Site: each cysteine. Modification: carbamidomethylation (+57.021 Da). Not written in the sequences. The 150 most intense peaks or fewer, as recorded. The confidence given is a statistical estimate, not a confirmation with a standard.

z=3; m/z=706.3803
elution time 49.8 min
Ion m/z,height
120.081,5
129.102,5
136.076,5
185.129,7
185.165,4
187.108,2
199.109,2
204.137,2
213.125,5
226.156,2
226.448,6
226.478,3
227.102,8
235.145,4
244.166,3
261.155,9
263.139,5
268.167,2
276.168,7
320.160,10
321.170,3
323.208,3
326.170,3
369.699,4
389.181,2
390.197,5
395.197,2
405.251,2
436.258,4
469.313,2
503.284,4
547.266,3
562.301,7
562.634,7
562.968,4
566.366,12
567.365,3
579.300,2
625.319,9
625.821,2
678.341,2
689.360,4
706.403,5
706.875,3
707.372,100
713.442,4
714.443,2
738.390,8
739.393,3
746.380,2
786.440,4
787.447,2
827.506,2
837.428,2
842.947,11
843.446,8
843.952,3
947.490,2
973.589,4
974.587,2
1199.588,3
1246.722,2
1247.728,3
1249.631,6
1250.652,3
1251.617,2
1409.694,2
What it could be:
* VYGLPPLGAPPMSVPHLDTR [90%]
Mods: none
Molecular formula: C97H153N25O26S
Monoisotopic mass: 2116.1139 Da
Precursor error: +2.4 ppm
Intensity explained: 26%
Bonds covered: 8 of 19
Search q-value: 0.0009
Ions assigned: 136.08 [immonium Y]; 235.15 [a2]; 263.14 [b2]; 268.17 [internal GLP]; 276.17 [y2]; 320.16 [b3]; 321.17 [y5++]; 369.70 [y6++]; 436.26 [internal PPLGA]; 625.32 [y11++]; 625.82 [y11++ iso1]; 689.36 [y13++]; 738.39 [y6]; 739.39 [y6 iso1]; 842.95 [y16++]; 843.45 [y16++ iso1]; 843.95 [y16++ iso2]; 1249.63 [y11]

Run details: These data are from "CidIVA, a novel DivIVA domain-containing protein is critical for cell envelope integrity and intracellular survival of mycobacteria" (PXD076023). Sample conditions: organism: Mycobacterium smegmatis; material: cell lysate immunoprecipitate; treatment: anti-FLAG pull-down; time: 12 h growth. Peptides were generated by digestion with trypsin. Peptides were fragmented with HCD and the spectra were recorded on orbitrap.